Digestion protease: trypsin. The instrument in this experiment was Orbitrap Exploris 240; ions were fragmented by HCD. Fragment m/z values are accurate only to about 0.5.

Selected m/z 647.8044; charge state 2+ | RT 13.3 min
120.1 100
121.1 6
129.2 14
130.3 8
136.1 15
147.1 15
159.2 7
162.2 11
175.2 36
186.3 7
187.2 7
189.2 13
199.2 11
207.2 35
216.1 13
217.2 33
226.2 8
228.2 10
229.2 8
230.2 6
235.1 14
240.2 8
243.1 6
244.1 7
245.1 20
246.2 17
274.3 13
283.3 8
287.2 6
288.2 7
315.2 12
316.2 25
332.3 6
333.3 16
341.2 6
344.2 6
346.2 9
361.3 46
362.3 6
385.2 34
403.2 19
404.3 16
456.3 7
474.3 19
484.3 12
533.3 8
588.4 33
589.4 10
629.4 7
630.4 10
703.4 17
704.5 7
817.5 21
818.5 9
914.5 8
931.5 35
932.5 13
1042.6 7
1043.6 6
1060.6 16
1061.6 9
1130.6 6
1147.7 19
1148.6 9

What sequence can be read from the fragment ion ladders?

Neutral mass 1293.594 Da (precursor m/z 647.8044, 2+).

y series, C-terminal end first, starting from the mass of water plus a proton (19.018):
y1 175.2: +156.2 = R
y2 274.3: +99.1 = V
y3 361.3: +87.0 = S
y4 474.3: +113.0 = L/I
y5 588.4: +114.1 = N
y6 703.4: +115.0 = D
y7 817.5: +114.1 = N
y8 931.5: +114.0 = N
y9 1060.6: +129.1 = E
y10 1147.7: +87.1 = S
From the last y ion up to MH+: 146.9 = F

For the matched peptide, FSENNDNISVR, the calculated mass is 1293.595 Da. The ladders do not distinguish L from I.

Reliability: very strong, 99%
Annotated peaks:
- 175.2: y1
- 207.2: a2
- 217.2: b2-H2O
- 235.1: b2
- 274.3: y2
- 344.2: y3-NH3
- 346.2: b3-H2O
- 361.3: y3
- 362.3: y3 iso1
- 456.3: y4-H2O
- 474.3: y4
- 588.4: y5
- 589.4: y5 iso1
- 703.4: y6
- 704.5: y6 iso1
- 817.5: y7
- 818.5: y7 iso1
- 914.5: y8-NH3
- 931.5: y8
- 932.5: y8 iso1
- 1042.6: y9-H2O
- 1060.6: y9
- 1061.6: y9 iso1
- 1130.6: y10-NH3
- 1147.7: y10
- 1148.6: y10 iso1